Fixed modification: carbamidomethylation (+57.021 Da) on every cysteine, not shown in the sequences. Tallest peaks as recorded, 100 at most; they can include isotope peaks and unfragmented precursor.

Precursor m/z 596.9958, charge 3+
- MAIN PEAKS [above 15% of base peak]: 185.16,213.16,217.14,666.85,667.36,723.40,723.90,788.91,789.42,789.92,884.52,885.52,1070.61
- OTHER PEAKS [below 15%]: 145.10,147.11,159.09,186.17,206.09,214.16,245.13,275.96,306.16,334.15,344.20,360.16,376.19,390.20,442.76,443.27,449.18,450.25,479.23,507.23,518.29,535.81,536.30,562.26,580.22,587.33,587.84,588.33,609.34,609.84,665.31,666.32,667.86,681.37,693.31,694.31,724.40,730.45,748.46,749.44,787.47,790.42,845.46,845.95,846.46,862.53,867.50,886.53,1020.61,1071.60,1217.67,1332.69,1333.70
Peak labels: 147.11 [y_1 +K], 390.20 [y_3 +NE], 518.29 [y_4 +K], 730.45 [y_6 +VI], 787.47 [y_7 +G], 884.52 [y_8 +P], 442.76 [y_8++], 1070.61 [y_9 +W], 535.81 [y_9++], 1217.67 [y_10 +F], 609.34 [y_10++], 1332.69 [y_11 +D], 666.85 [y_11++], 723.40 [y_12++ +I], 788.91 [y_13++ +M], 845.46 [y_14++ +I], 213.16 [b_2 +VI], 344.20 [b_3 +M], 867.50 [y_8-NH3], 185.16 [a_2], 217.14 [internal-IM-CO], 245.13 [internal-IM], 306.16 [internal-FW-CO], 334.15 [internal-FW], 360.16 [internal-MID], 376.19 [internal-IDF], 449.18 [internal-DFW], 507.23 [internal-MIDF], 562.26 [internal-IDFW], 159.09 [Imm-W], 186.17 [a_2 isotope], 214.16 [b_2 isotope], 443.27 [y_8++ isotope], 536.30 [y_9++ isotope], 609.84 [y_10++ isotope], 667.36 [y_11++ isotope], 667.86 [y_11++ 2nd isotope], 723.90 [y_12++ isotope], 724.40 [y_12++ 2nd isotope], 789.42 [y_13++ isotope], 789.92 [y_13++ 2nd isotope], 790.42 [y_13++ 3rd isotope], 885.52 [y_8 isotope], 886.53 [y_8 2nd isotope], 1071.60 [y_9 isotope], 1333.70 [y_11 isotope]
Sequence: VIMIDFWPGVIKNEK, 99%
Monoisotopic mass: 1787.9644 Da
Mass error: +0.6 ppm
Bonds covered: 12 of 14
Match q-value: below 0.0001
From protein: Succinate dehydrogenase cytochrome b556 large membrane subunit (FEAC_26460, A0A0D8FQS3)
Protein positions: 80-94
Order not fixed by the main ion series: V10-I11, N13-E14

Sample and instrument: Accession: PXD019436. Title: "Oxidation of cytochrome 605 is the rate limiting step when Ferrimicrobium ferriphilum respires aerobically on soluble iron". Sample species: Ferrimicrobium acidiphilum DSM 19497. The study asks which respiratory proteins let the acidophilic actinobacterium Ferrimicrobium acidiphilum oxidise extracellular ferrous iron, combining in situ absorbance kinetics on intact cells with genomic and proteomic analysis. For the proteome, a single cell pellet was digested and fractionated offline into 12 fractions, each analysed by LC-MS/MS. Recorded for this sample: strain: DSM 19497; material: cells. Enzymatic digestion was performed using trypsin. Fragmentation: HCD; instrument: Orbitrap Fusion.